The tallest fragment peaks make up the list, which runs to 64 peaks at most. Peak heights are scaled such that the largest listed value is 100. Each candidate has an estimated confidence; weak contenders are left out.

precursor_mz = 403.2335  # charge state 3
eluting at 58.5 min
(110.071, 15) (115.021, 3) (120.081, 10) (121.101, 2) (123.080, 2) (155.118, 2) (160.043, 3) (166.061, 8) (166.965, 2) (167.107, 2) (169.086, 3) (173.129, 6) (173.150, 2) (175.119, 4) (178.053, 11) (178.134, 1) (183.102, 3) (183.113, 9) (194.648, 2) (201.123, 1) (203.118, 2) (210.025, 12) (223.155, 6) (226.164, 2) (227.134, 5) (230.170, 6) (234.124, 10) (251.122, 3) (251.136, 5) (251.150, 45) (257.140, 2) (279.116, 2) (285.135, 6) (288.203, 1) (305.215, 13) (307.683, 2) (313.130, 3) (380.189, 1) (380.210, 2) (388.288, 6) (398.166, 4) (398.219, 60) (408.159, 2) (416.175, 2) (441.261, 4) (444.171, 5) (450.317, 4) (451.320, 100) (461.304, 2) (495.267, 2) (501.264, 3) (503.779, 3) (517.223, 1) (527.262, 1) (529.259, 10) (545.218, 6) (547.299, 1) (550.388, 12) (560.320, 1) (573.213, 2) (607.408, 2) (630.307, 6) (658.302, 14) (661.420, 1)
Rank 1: LHFMEVK[+304.2071]
Est. probability: 95%
Mods: a TMTpro tag on K7 | Formula: C50[13C]7H91N11[15N]2O13S | Mass error: +2.6 ppm | Bond coverage: 5 of 6 | Protein: Myosin-binding protein C, cardiac-type (Mybpc3, O70468) | Species: Mus musculus | Order not fixed by the main ion series: L1-H2
Annotated peaks: y1 at 451.320, b3 at 398.219, b2 at 251.150, Imm-H at 110.071, b5 at 658.302, whole tag at 305.215, y2 at 550.388, b4 at 529.259, Imm-F at 120.081, a2 at 223.155, a5 at 630.307, int. HFME at 545.218, int. HF at 285.135, a4 at 501.264, int. FM-CO at 251.122, int. HFM at 416.175, int. HF-CO at 257.140, int. FME at 408.159, b3-H2O at 380.210, y1 2+ at 226.164, int. FM at 279.116, y3-H2O at 661.420

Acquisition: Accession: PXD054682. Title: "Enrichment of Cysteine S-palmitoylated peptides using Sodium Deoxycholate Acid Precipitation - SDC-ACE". Species listed for the study: Acyrthosiphon pisum and Mus musculus. The proteins had been digested by trypsin. Method used for fragmentation: HCD.